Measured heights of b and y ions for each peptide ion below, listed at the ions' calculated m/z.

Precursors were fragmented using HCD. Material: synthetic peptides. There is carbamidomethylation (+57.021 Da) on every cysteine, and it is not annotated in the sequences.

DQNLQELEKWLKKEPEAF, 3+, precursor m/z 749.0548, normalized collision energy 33
166.086  46 [y1]
237.123  19 [y2]
244.093  100 [b2]
358.136  40 [b3]
366.166  3 [y3]
424.729  1 [y7²⁺]
463.219  40 [y4]
471.220  10 [b4]
592.261  4 [y5]
638.358  6 [y10²⁺]
702.880  3 [y11²⁺]
720.356  10 [y6]
759.422  6 [y12²⁺]
823.943  10 [y13²⁺]
827.452  1 [b13²⁺]
848.451  12 [y7]
887.972  14 [y14²⁺]
944.514  10 [y15²⁺]
961.535  6 [y8]
1001.536  14 [y16²⁺]
1147.615  5 [y9]
1275.710  2 [y10]

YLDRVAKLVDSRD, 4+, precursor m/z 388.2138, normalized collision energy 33
290.146  2 [y2]
296.140  2 [y5²⁺]
352.682  1 [y6²⁺]
377.178  100 [y3]
386.891  5 [y10³⁺]
416.730  2 [y7²⁺]
425.233  8 [y11³⁺]
462.928  16 [y12³⁺]
480.287  1 [b8²⁺]
492.205  74 [y4]
579.833  2 [y10²⁺]
591.273  52 [y5]
637.347  4 [y11²⁺]
704.357  17 [y6]

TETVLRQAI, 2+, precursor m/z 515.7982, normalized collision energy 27
132.102  8 [y1]
203.139  6 [y2]
231.098  58 [b2]
331.198  2 [y3]
332.145  14 [b3]
400.753  3 [y7²⁺]
414.732  5 [b7²⁺]
431.214  3 [b4]
450.251  4 [b8²⁺]
487.299  18 [y4]
600.383  45 [y5]
699.451  27 [y6]
800.499  100 [y7]
828.457  6 [b7]
899.495  8 [b8]
929.541  3 [y8]

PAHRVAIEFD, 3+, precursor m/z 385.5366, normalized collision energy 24
134.045  52 [y1]
169.097  5 [b2]
231.632  2 [b4²⁺]
281.113  11 [y2]
281.166  5 [b5²⁺]
306.156  1 [b3]
316.685  43 [b6²⁺]
373.227  36 [b7²⁺]
437.748  100 [b8²⁺]
462.257  2 [b4]
511.283  14 [b9²⁺]
561.326  2 [b5]
632.363  15 [b6]
745.447  9 [b7]
874.489  26 [b8]

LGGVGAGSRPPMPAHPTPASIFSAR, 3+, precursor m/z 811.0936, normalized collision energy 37
171.113  24 [b2]
175.119  14 [y1]
228.134  36 [b3]
246.156  2 [y2]
327.203  3 [b4]
333.188  4 [y3]
384.224  1 [b5]
424.735  16 [y8²⁺]
475.264  3 [b11²⁺]
480.257  9 [y4]
540.785  2 [b12²⁺]
592.315  3 [y11²⁺]
593.341  4 [y5]
624.830  1 [b14²⁺]
676.359  2 [y13²⁺]
680.373  18 [y6]
693.359  7 [b15²⁺]
741.885  1 [b16²⁺]
751.410  11 [y7]
755.416  11 [b9]
838.932  5 [y16²⁺]
848.462  74 [y8]
916.983  1 [y17²⁺]
949.510  14 [y9]
960.499  4 [y18²⁺]
989.010  7 [y19²⁺]
1024.528  6 [y20²⁺]
1046.563  100 [y10]
1053.039  22 [y21²⁺]
1080.562  13 [b12]
1102.573  2 [y22²⁺]
1131.084  3 [y23²⁺]
1159.595  9 [y24²⁺]
1177.615  3 [b13]
1183.622  4 [y11]
1248.652  31 [b14]
1254.659  2 [y12]
1351.712  3 [y13]
1385.711  16 [b15]
1676.858  3 [y16]

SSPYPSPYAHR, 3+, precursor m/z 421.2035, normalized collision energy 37
156.593  2 [y2²⁺]
175.071  25 [b2]
175.119  54 [y1]
272.124  2 [b3]
273.643  3 [y4²⁺]
312.178  21 [y2]
322.169  52 [y5²⁺]
365.685  10 [y6²⁺]
383.215  63 [y3]
414.212  7 [y7²⁺]
546.278  55 [y4]
643.331  100 [y5]
730.363  48 [y6]
827.416  64 [y7]
990.479  3 [y8]

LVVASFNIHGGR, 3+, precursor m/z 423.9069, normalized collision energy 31
175.119  12 [y1]
213.160  66 [b2]
213.614  8 [y4²⁺]
232.140  5 [y2]
270.156  5 [y5²⁺]
289.162  53 [y3]
312.228  5 [b3]
327.178  16 [y6²⁺]
400.712  35 [y7²⁺]
426.221  100 [y4]
444.228  69 [y8²⁺]
479.746  64 [y9²⁺]
529.281  24 [y10²⁺]
539.305  38 [y5]
653.348  61 [y6]
800.416  29 [y7]
887.448  69 [y8]
958.485  33 [y9]

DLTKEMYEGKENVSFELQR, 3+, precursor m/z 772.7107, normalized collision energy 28
175.119  12 [y1]
229.118  21 [b2]
303.178  6 [y2]
330.166  12 [b3]
416.262  15 [y3]
458.261  3 [b4]
545.304  12 [y4]
587.304  12 [b5]
625.330  9 [y10²⁺]
653.841  24 [y11²⁺]
662.808  18 [b11²⁺]
692.373  27 [y5]
718.344  21 [b6]
719.830  12 [b12²⁺]
769.364  9 [b13²⁺]
779.405  100 [y6]
799.894  18 [y13²⁺]
812.880  3 [b14²⁺]
865.414  21 [y14²⁺]
878.473  18 [y7]
881.407  6 [b7]
929.936  33 [y15²⁺]
992.516  24 [y8]
993.983  15 [y16²⁺]
1010.450  9 [b8]
1044.507  12 [y17²⁺]
1067.471  3 [b9]
1121.559  18 [y9]

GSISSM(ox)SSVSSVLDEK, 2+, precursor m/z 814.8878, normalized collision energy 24
145.061  1 [b2]
147.113  13 [y1]
258.145  15 [b3]
276.155  31 [y2]
345.177  36 [b4]
391.182  49 [y3]
432.209  6 [b5]
504.266  56 [y4]
579.244  11 [b6]
599.287  9 [y11²⁺]
603.335  16 [y5]
642.803  16 [y12²⁺]
666.276  9 [b7]
686.319  49 [y13²⁺]
690.367  33 [y6]
742.861  36 [y14²⁺]
753.308  5 [b8]
777.399  100 [y7]
786.377  3 [y15²⁺]
852.377  12 [b9]
876.467  34 [y8]
939.409  6 [b10]
963.499  46 [y9]
1026.441  3 [b11]
1050.531  79 [y10]
1125.509  4 [b12]
1197.567  35 [y11]
1238.593  6 [b13]
1284.599  47 [y12]
1353.620  13 [b14]
1371.631  48 [y13]
1482.663  3 [b15]

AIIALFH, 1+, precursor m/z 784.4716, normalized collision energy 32
156.077  61 [y1]
185.128  24 [b2]
298.213  69 [b3]
303.145  66 [y2]
369.250  100 [b4]
416.229  17 [y3]
482.334  23 [b5]
487.266  15 [y4]
600.350  9 [y5]
629.402  5 [b6]

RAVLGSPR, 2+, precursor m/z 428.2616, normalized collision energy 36
175.119  100 [y1]
272.172  29 [y2]
327.214  11 [b3]
416.225  36 [y4]
440.298  10 [b4]
497.319  36 [b5]
529.309  49 [y5]
584.352  90 [b6]
628.378  56 [y6]
681.404  8 [b7]
699.415  88 [y7]

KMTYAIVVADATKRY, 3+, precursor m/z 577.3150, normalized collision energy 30
182.081  89 [y1]
260.143  11 [b2]
284.166  7 [y4²⁺]
319.685  22 [y5²⁺]
338.182  7 [y2]
354.691  4 [b6²⁺]
361.190  4 [b3]
377.198  19 [y6²⁺]
404.225  15 [b7²⁺]
412.717  41 [y7²⁺]
453.760  11 [b8²⁺]
462.251  41 [y8²⁺]
466.277  11 [y3]
511.785  19 [y9²⁺]
524.254  4 [b4]
567.325  30 [y4]
568.327  22 [y10²⁺]
595.291  30 [b5]
603.846  26 [y11²⁺]
638.362  41 [y5]
685.377  22 [y12²⁺]
708.375  78 [b6]
735.901  63 [y13²⁺]
753.389  63 [y6]
801.421  52 [y14²⁺]
807.443  67 [b7]
824.426  100 [y7]
906.512  15 [b8]
923.495  56 [y8]
1022.563  30 [y9]
1135.647  7 [y10]
1206.684  4 [y11]

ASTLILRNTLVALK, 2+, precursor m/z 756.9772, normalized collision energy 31
147.113  91 [y1]
159.076  4 [b2]
260.124  4 [b3]
260.197  75 [y2]
331.234  81 [y3]
373.208  16 [b4]
430.302  25 [y4]
485.788  23 [b9²⁺]
486.292  18 [b5]
542.330  35 [b10²⁺]
543.386  4 [y5]
591.864  21 [b11²⁺]
627.382  12 [b12²⁺]
677.943  7 [y12²⁺]
755.477  7 [b7]
758.477  7 [y7]
869.520  4 [b8]
914.578  4 [y8]
970.568  28 [b9]
1027.662  14 [y9]
1083.652  61 [b10]
1140.746  12 [y10]
1182.720  68 [b11]
1253.758  100 [b12]
1366.842  46 [b13]